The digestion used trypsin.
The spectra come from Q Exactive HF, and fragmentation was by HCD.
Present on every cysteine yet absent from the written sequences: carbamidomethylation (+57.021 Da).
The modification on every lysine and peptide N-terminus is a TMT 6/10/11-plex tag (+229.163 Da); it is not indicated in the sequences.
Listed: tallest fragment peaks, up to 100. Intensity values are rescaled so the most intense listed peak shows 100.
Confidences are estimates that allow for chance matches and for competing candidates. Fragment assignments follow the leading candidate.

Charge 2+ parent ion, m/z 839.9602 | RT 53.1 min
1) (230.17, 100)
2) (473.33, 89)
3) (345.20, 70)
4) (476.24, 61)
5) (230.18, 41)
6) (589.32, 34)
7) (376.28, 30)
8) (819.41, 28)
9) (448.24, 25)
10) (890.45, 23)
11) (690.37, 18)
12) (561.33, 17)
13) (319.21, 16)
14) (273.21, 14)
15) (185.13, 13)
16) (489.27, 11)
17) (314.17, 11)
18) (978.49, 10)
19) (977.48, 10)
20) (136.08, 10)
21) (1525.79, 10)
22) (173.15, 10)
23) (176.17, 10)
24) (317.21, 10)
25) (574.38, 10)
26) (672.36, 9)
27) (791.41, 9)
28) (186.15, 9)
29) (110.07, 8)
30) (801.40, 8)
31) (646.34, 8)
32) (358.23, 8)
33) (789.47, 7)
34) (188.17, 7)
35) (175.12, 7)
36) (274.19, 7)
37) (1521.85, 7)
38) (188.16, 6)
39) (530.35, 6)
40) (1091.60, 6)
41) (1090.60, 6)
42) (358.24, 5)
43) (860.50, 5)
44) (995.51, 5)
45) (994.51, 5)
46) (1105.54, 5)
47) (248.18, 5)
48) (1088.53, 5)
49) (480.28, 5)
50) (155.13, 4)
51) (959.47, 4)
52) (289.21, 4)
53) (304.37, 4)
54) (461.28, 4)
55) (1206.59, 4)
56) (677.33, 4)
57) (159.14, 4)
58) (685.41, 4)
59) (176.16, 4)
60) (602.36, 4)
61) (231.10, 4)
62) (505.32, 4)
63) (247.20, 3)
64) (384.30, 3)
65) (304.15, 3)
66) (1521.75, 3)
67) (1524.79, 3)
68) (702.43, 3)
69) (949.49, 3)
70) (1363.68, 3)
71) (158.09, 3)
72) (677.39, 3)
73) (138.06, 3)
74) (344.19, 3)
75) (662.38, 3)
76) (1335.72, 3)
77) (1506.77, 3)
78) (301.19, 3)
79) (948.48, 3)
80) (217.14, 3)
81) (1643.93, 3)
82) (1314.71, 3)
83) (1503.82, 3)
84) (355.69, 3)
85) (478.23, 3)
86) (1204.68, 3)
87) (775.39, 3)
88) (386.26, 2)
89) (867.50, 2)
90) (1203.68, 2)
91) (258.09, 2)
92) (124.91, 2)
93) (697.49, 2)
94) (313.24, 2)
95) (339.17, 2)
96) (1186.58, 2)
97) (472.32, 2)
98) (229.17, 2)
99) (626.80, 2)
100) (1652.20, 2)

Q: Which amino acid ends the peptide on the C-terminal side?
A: K (lysine).

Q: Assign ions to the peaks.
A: 230.17 is intact tag, 231.10 is internal TE, 345.20 is b1, 376.28 is y1, 448.24 is a2, 473.33 is y2, 476.24 is b2, 561.33 is a3, 574.38 is y3, 589.32 is b3, 662.38 is a4, 672.36 is b4-H2O, 685.41 is y4-NH3, 690.37 is b4, 702.43 is y4, 789.47 is y5, 791.41 is a5, 801.40 is b5-H2O, 819.41 is b5, 860.50 is y6, 890.45 is b6, 949.49 is a7, 959.47 is b7-H2O, 977.48 is b7, 978.49 is b7 iso1, 1090.60 is y8, 1091.60 is y8 iso1, 1105.54 is b8, 1203.68 is y9, 1204.68 is y9 iso1, 1206.59 is b9

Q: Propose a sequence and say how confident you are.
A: DMITEASQTPK
Confidence: 99%